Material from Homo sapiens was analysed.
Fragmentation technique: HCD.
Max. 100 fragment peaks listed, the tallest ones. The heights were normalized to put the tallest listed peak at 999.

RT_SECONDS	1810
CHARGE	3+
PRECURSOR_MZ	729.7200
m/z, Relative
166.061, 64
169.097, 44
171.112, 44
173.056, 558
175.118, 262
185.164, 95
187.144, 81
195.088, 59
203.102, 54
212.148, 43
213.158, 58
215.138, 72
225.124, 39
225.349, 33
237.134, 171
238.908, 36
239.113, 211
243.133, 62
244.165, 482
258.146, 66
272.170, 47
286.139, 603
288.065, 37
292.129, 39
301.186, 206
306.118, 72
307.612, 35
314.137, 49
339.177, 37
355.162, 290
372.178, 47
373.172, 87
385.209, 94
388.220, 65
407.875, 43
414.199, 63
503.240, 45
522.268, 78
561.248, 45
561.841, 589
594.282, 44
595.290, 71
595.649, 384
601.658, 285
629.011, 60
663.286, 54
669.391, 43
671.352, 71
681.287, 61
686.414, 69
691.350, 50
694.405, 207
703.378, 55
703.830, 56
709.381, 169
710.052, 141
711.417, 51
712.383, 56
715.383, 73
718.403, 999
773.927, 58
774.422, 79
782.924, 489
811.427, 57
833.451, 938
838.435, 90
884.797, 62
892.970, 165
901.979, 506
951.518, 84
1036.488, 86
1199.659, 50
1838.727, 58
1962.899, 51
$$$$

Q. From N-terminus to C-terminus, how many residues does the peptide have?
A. 19 residues in total.

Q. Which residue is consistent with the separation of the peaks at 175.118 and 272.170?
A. The two peaks differ by 97.052; this matches proline (P), residue mass 97.053.

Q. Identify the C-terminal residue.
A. Arginine, written R.

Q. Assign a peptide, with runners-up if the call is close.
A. [Carbamyl]-ELVHTEPTDVAQLPSRVPR 99%

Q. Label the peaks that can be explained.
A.
171.112 → int(VA)
173.056 → b1
175.118 → y1
185.164 → int(LV-CO)
213.158 → int(LV)
237.134 → int(VH)
239.113 → int(HT)
258.146 → a2
272.170 → y2
286.139 → b2
314.137 → int(PTD)
385.209 → b3
414.199 → int(DVAQ)
522.268 → b4
561.841 → y10++
601.658 → y16+++
694.405 → y6-NH3
711.417 → y6
718.403 → y13++
773.927 → y14-H2O++
774.422 → y14-NH3++
782.924 → y14++
833.451 → y15++
892.970 → y16-H2O++
901.979 → y16++
951.518 → y17++